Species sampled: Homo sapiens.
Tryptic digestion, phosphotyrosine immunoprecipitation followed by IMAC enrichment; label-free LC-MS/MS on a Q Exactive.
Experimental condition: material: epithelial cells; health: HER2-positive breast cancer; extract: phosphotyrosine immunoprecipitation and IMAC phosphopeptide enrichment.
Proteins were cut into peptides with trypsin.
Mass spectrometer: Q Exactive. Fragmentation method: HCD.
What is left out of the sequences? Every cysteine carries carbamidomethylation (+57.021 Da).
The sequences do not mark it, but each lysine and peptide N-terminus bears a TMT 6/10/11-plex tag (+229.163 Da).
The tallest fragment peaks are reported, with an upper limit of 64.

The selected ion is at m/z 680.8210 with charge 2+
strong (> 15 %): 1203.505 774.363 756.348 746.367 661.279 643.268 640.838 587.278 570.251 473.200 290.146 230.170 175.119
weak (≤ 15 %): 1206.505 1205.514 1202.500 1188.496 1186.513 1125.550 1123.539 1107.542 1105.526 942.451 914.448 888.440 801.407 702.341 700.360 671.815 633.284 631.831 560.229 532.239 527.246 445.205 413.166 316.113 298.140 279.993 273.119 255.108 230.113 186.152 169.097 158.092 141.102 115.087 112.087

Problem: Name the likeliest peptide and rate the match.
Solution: Y(ph)STLPAEDR 99%

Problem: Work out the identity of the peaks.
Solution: 175.12 is y1; 290.15 is y2; 587.28 is y5; 700.36 is y6; 801.41 is y7; 888.44 is y8; 473.20 is b1; 560.23 is b2; 661.28 is b3; 774.36 is b4; 942.45 is b6; 1186.51 is b8; 158.09 is y1-NH3; 273.12 is y2-NH3; 570.25 is y5-NH3; 643.27 is b3-H2O; 756.35 is b4-H2O; 445.21 is a1; 532.24 is a2; 633.28 is a3; 746.37 is a4; 631.83 is prec-H3PO4^2; 671.82 is prec-H2O^2; 141.10 is internal PA-CO; 169.10 is internal PA; 298.14 is internal PAE; 316.11 is internal AED; 413.17 is internal PAED; 112.09 is imm R-NH3; 230.17 is intact tag

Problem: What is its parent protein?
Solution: Anoctamin-1 (ANO1, Q5XXA6), residues 7 to 15.

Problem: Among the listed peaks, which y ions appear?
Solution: y1, y2, y5, y6, y7 and y8.

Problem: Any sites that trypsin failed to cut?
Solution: It has none.

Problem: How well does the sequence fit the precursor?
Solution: Taking 680.8210 as the calculated m/z, the error equals 0.0 ppm.